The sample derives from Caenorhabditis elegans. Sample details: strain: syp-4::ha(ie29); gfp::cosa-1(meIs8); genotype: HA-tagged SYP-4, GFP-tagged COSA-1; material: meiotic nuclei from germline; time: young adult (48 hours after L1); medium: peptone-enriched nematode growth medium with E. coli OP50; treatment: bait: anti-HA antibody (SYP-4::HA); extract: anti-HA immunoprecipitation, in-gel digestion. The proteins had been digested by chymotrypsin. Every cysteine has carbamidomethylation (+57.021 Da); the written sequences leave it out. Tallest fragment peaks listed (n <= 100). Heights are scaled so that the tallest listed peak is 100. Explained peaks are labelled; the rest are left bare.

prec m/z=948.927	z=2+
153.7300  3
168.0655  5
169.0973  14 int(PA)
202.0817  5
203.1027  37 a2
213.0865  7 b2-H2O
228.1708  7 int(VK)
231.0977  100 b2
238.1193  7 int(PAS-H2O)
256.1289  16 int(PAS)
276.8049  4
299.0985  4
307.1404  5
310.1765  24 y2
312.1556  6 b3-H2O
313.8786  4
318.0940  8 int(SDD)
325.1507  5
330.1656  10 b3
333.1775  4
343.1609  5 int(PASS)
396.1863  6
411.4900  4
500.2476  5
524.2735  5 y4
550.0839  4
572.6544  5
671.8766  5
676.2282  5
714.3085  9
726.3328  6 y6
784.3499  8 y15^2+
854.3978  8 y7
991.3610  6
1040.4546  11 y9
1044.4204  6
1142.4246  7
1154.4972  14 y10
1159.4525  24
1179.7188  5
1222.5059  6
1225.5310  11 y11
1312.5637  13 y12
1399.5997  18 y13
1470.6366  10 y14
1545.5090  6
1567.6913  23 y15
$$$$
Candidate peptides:
1. TEVPASSANGEQSDDVKY	0.99
Theoretical neutral mass: 1895.8385 Da
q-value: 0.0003
Taxon: Caenorhabditis elegans
Measured neutral mass: 1895.839 Da